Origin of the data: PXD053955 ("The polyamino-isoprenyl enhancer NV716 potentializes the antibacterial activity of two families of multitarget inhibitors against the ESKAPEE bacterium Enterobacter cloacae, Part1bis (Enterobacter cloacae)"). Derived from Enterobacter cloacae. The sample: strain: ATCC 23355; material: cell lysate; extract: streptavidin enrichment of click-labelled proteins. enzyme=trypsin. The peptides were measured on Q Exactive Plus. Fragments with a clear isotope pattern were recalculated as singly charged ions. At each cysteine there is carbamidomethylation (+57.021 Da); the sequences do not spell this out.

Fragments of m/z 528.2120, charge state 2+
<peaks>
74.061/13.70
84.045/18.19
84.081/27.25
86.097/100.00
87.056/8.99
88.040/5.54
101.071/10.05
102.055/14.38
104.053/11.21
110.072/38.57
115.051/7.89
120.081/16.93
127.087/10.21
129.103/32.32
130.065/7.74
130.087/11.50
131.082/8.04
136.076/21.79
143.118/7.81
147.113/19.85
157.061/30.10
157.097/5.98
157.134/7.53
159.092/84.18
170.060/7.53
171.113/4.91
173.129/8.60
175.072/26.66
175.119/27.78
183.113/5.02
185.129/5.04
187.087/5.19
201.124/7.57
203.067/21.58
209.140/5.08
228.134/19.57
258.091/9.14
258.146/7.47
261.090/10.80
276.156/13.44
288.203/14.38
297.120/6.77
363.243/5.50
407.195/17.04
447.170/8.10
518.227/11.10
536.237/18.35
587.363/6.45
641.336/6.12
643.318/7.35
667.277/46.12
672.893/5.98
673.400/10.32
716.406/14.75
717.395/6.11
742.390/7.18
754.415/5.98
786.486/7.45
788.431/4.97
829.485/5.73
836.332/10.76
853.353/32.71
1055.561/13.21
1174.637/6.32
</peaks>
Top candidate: SDWMEMEK (99%)
PTMs: none; Precursor mass error: -0.5 ppm; Matched intensity: 44%; Cleavages seen: 6 of 7; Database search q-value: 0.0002; Observed mass: 1054.409 Da
Matched peaks:
y1+ +K 147.113
y2+ +E 276.156
y3+ +M 407.195
y4+ +E 536.237
y5+ +M 667.277
y6+ +W 853.353
b2+ +SD 203.067
y1-H2O+ 129.103
y1-NH3+ 130.087
y2-H2O+ 258.146
y4-H2O+ 518.227
y6-NH3+ 836.332
a2+ 175.072
internal WME 447.170
immonium E-H2O 84.045
immonium K-NH3 84.081
immonium D 88.040
immonium E 102.055
immonium M 104.053
immonium W 159.092